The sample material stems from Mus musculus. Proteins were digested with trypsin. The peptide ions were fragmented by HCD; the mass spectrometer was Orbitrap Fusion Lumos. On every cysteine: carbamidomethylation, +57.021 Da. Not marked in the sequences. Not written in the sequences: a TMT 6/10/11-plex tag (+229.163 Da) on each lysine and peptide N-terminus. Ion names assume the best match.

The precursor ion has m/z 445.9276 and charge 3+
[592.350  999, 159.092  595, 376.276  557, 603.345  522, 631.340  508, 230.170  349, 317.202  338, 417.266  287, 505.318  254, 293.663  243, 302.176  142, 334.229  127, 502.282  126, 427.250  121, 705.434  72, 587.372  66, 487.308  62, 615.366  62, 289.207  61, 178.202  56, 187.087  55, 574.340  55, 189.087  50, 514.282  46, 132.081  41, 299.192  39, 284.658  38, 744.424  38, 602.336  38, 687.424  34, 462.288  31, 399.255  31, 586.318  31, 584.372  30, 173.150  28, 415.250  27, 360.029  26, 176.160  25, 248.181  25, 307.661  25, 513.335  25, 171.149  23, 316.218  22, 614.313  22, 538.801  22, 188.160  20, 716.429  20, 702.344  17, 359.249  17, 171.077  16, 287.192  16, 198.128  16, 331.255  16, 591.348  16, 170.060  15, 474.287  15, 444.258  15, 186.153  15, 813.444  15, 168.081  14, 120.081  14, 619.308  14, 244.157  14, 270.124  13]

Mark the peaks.
159.092  immonium W
230.170  whole tag
244.157  y2-18^2
289.207  a1
317.202  b1
359.249  y1-17
376.276  y1
417.266  a2
427.250  b2-18
487.308  y2-18
505.318  y2
574.340  y3-18
592.350  y3
603.345  a3
614.313  b3-17
631.340  b3
687.424  y4-18
705.434  y4
716.429  a4
744.424  b4
813.444  b5-18

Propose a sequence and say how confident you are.
1) SQWLSEK [0.95]

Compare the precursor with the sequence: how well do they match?
Calculation gives m/z 445.9273, hence an error of +0.7 ppm.

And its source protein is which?
Glutathione S-transferase Mu 3 (Gstm3, P19639), residues 44 to 50; it is shared, with other genes numbering 3.

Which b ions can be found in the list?
b1, b3 and b4.

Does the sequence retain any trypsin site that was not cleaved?
No, none.